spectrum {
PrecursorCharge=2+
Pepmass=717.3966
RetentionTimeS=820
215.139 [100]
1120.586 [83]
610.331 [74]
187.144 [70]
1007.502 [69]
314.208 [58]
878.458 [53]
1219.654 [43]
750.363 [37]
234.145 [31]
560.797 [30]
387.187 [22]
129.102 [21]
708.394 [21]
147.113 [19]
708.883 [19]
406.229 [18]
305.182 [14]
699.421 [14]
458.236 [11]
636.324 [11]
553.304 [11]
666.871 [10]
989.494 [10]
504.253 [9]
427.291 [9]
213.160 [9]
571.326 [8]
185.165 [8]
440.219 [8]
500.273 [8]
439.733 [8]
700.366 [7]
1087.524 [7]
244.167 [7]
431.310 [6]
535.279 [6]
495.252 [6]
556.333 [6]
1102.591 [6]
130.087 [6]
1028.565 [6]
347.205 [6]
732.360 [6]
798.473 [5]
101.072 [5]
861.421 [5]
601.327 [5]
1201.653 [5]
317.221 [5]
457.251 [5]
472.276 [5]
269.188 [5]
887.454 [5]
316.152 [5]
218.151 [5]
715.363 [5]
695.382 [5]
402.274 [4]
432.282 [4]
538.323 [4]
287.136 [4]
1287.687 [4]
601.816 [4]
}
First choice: TLVLEKNTETASK (secure)
Modifications: none
Monoisotopic mass: 1432.7773 Da
Precursor mass error: +0.9 ppm
Share of listed intensity explained: 82%
Taxon: Cellulophaga lytica
Observed mass: 1432.779 Da
Stretches of unproven order: T8-E9
Peak annotations: 147.113 y_1 | 234.145 y_2 | 305.182 y_3 | 406.229 y_4 | 636.324 y_6 | 750.363 y_7 | 878.458 y_8 | 439.733 y_8²⁺ | 1007.502 y_9 | 504.253 y_9²⁺ | 1120.586 y_10 | 560.797 y_10²⁺ | 1219.654 y_11 | 610.331 y_11²⁺ | 666.871 y_12²⁺ | 215.139 b_2 | 314.208 b_3 | 427.291 b_4 | 556.333 b_5 | 798.473 b_7 | 1028.565 b_9 | 1287.687 b_12 | 129.102 y_1-H2O | 130.087 y_1-NH3 | 732.360 y_7-H2O | 989.494 y_9-H2O | 495.252 y_9-H2O²⁺ | 1201.653 y_11-H2O | 601.327 y_11-H2O²⁺ | 601.816 y_11-NH3²⁺ | 538.323 b_5-H2O | 187.144 a_2 | 708.394 precursor-H2O²⁺ | 708.883 precursor-NH3²⁺ | 185.165 int. LV-CO | 213.160 int. LV

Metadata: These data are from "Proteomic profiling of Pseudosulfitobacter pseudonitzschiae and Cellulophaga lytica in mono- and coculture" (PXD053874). Species listed for the study: Cellulophaga lytica and Pseudosulfitobacter pseudonitzschiae. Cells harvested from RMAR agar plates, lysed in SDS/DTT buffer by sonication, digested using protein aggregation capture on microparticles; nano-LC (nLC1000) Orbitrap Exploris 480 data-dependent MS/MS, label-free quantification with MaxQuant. Recorded for this sample: material: cells from agar colonies; medium: RMAR agar (1.2% agar). Protein digestion was performed with trypsin. Instrument = Orbitrap Exploris 480; fragmentation = HCD.